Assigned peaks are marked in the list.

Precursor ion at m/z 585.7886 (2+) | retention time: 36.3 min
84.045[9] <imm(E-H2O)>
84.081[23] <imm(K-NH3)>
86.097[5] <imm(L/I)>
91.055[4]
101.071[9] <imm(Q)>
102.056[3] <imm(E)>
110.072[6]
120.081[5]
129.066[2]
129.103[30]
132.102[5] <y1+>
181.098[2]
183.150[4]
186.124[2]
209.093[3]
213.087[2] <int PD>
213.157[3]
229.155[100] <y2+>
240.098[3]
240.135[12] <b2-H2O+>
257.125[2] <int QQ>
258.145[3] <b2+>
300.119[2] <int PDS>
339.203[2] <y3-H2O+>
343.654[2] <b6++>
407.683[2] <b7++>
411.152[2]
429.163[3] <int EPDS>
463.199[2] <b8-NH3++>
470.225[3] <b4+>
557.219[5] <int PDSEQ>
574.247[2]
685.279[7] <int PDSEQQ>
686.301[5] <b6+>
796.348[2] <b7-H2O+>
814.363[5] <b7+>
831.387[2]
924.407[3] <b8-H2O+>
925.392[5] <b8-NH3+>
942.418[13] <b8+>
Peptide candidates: {"KEPDSEQQPL": 0.99}
Molecular formula: C49H79N13O20 | Matched intensity: 76% | Backbone bonds with an ion: 6 of 9 | Organism: Homo sapiens | Residues the ladder does not order: K1-E2, P3-D4, S5-E6

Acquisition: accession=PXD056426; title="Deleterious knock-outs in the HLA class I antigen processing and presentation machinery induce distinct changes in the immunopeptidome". The sample under study is from Homo sapiens. Sample details: strain: HAP1; material: cultured cells; extract: HLA class I immunopeptides (W6/32 immunoprecipitation). The peptides under study were measured in the absence of a protease digestion step. Fragmentation: HCD; instrument: Q Exactive HF.